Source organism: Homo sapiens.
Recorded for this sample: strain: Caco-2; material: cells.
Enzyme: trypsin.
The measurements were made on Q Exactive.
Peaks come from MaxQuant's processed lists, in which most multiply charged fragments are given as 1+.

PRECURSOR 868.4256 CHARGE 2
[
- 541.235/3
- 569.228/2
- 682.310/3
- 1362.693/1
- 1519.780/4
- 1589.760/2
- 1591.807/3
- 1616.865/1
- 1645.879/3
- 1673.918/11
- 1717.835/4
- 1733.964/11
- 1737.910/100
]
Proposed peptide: TDSAGHILYSKEDATK (confidence 90%)
Theoretical neutral mass: 1734.8424 Da
Error: -3.3 ppm
Bond coverage: 4 of 15
Residues whose order the peaks leave open: T1-D2, S3-H6, L8-T15
Assignments: a6 at 541.235, b6 at 569.228, b7 at 682.310, y14 at 1519.780, b15 at 1589.760